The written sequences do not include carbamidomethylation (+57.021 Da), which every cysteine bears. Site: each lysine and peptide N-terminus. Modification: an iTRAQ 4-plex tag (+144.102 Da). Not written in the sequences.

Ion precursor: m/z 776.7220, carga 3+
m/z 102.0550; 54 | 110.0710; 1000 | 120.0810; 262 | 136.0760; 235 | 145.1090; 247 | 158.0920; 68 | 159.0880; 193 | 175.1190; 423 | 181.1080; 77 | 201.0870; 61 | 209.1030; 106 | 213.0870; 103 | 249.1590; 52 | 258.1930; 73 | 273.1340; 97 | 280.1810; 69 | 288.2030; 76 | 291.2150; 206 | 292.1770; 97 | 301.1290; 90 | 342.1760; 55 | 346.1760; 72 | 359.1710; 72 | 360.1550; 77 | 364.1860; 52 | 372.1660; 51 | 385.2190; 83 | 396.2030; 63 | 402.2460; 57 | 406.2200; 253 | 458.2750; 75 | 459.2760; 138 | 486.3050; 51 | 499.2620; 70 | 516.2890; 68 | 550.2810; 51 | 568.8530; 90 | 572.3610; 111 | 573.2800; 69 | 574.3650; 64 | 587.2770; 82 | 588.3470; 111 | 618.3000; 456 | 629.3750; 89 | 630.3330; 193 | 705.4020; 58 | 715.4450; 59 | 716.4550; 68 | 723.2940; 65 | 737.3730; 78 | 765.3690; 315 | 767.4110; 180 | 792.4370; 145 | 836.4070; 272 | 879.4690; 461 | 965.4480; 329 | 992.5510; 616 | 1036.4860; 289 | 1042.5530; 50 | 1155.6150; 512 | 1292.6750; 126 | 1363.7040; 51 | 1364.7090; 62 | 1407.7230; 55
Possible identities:
1. FNPDFAEAHYLSYLNNLR, confident, 99%
Modified residues: only the fixed ones
Precursor mass error: -0.6 ppm
Matched intensity: 78%
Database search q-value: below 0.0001
Source protein: Anaphase-promoting complex subunit 5 (Anapc5, Q8BTZ4)
Species: Mus musculus
Precursor neutral mass: 2327.144 Da
Assignments: imm. H = 110.0710, y8 = 992.5510, y9 = 1155.6150, y7 = 879.4690, b4 = 618.3000, y1 = 175.1190, b7 = 965.4480, b5 = 765.3690, b8 = 1036.4860, b6 = 836.4070, imm. F = 120.0810, b2 = 406.2200, intact tag = 145.1090, imm. Y = 136.0760, y6 = 792.4370, y10 = 1292.6750, int. AH = 209.1030, int. PD = 213.0870, int. HY-CO = 273.1340, b1 = 292.1770, int. HY = 301.1290, y5 = 629.3750, y3-NH3 = 385.2190, b9²⁺ = 587.2770, a5 = 737.3730, int. PDF = 360.1550, int. AH-CO = 181.1080, y2 = 288.2030, int. YLS-H2O = 346.1760, y4-NH3 = 499.2620, y4 = 516.2890, y1-NH3 = 158.0920, y11 iso1 = 1364.7090, int. AE = 201.0870, y3 = 402.2460, int. LNN = 342.1760, imm. E = 102.0550, int. YLS = 364.1860, int. AHY = 372.1660, y11 = 1363.7040

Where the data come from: Taxon: Mus musculus. The sample: material: sperm; itraq mix: Cmtm4 knockout and wild type. Protein digestion was performed with trypsin. Note that the instrument was Q Exactive.